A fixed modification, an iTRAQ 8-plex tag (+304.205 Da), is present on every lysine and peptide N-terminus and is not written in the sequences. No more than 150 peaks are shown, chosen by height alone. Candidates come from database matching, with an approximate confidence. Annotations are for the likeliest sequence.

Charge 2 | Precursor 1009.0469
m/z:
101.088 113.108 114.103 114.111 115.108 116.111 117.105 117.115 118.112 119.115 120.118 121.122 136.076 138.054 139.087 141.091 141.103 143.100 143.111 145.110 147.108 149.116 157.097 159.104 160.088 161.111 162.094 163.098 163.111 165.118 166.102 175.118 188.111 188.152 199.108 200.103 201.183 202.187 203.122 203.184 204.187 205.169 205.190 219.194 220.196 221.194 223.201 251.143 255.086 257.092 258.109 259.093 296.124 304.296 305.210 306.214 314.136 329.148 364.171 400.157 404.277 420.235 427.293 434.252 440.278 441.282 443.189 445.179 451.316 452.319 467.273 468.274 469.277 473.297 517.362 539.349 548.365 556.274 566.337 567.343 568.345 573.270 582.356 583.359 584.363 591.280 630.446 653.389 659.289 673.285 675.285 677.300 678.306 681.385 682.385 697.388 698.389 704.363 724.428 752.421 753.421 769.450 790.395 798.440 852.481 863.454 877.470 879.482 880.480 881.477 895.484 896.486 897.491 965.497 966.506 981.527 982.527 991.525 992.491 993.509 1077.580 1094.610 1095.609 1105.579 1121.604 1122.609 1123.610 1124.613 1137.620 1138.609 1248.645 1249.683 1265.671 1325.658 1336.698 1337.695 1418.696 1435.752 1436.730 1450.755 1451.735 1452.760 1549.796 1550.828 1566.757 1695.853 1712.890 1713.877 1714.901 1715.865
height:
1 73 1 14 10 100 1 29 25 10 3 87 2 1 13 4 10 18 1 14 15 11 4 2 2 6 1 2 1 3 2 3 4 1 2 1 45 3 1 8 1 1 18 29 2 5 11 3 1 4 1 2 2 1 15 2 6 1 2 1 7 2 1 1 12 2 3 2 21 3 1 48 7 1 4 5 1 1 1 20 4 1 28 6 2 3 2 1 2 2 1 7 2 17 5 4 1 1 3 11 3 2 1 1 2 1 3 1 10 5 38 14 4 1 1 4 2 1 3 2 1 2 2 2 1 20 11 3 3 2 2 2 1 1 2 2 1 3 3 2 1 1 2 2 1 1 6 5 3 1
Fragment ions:
451.316 y1
582.356 y2
697.388 y3
798.440 y4
895.484 y5
1137.620 y7
1265.671 y8
1336.698 y9
1450.755 y10
1549.796 y11
468.274 b1
567.343 b2
681.385 b3
752.421 b4
880.480 b5
1122.609 b7
1435.752 b10
1566.757 b11
877.470 y5-H2O
1248.645 y8-NH3
863.454 b5-NH3
991.525 b6-H2O
992.491 b6-NH3
1105.579 b7-NH3
1418.696 b10-NH3
440.278 a1
539.349 a2
653.389 a3
724.428 a4
852.481 a5
1094.610 a7
199.108 int. PT
200.103 int. AQ
258.109 int. QE
296.124 int. PTD-H2O
314.136 int. PTD
443.189 int. NAQE
136.076 Y immonium
305.210 cleaved tag
113.108 tag reporter
114.103 tag reporter
114.111 tag reporter
115.108 tag reporter
116.111 tag reporter
117.105 tag reporter
117.115 tag reporter
118.112 tag reporter
119.115 tag reporter
120.118 tag reporter
121.122 tag reporter
306.214 cleaved tag iso1
441.282 a1 iso1
452.319 y1 iso1
469.277 b1 iso1
568.345 b2 iso1
583.359 y2 iso1
584.363 y2 iso2
682.385 b3 iso1
698.389 y3 iso1
753.421 b4 iso1
881.477 b5 iso1
896.486 y5 iso1
897.491 y5 iso2
1095.609 a7 iso1
1123.610 b7 iso1
1124.613 b7 iso2
1337.695 y9 iso1
First choice: YVNAQEIPTDMK, almost certain
Elemental formula: C75[13C]14H145N21[15N]2O27S
Error: -0.9 ppm
Intensity explained: 69%
Bond coverage: 10 of 11
Measured neutral mass: 2016.079 Da

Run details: The sample originates from Acanthochromis polyacanthus. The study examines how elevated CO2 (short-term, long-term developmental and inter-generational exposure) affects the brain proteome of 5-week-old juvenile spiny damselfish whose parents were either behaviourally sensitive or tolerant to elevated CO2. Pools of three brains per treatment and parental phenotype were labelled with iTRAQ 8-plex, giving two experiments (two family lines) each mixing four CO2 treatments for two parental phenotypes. Experimental condition: material: whole brain; time: juvenile, 5 weeks old; extract: protein, tryptic peptides, SCX fractionated; mixed channels: control and elevated CO2 (short-term, long-term, inter-generational) for sensitive and tolerant parental phenotypes. The digesting enzyme was trypsin. Measurements were performed with Q Exactive HF as the instrument.